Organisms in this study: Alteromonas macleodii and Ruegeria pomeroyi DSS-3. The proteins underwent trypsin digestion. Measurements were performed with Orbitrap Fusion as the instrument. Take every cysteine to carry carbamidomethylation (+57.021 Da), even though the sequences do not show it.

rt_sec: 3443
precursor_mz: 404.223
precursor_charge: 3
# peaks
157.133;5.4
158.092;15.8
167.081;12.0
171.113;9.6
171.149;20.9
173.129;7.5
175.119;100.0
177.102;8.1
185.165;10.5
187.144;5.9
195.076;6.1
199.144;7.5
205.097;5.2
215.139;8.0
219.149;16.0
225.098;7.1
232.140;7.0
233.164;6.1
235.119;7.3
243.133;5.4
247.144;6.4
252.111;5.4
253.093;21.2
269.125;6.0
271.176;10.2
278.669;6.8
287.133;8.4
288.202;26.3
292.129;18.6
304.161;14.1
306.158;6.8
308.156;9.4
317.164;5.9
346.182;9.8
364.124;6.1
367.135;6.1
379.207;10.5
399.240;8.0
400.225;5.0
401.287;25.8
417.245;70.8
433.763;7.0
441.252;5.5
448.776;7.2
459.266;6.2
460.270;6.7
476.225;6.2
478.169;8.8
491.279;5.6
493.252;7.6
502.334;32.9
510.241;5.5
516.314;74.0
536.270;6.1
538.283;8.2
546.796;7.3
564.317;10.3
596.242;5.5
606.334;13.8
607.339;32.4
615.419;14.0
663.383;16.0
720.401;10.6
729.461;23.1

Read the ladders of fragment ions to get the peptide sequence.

The 3+ precursor at m/z 404.223 corresponds to a neutral mass of 1209.647 Da.

y series, reading in from the C-terminus, initial value water plus a proton (19.018):
y1 175.119: +156.101 = R
y2 288.202: +113.083 = L/I
y3 401.287: +113.085 = L/I
y4 502.334: +101.047 = T
y5 615.419: +113.085 = L/I
y6 729.461: +114.042 = N
Intact peptide (MH+) less the final y ion: 481.19 = an unread stretch

Sequence with mass gaps: {481.19}NLTLLR. Any L could be I.

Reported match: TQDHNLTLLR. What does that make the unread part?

TQDH weighs 481.192, for the gap of 481.19.
Whole peptide: calculated 1209.647 Da, measured 1209.647.

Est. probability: 99%
Explained peaks: 158.09 y1-17; 175.12 y1; 271.18 y2-17; 288.20 y2; 367.14 internal DHN; 401.29 y3; 433.76 y7(2+); 491.28 y8(2+); 502.33 y4; 546.80 y9-17(2+); 596.24 b5; 615.42 y5; 729.46 y6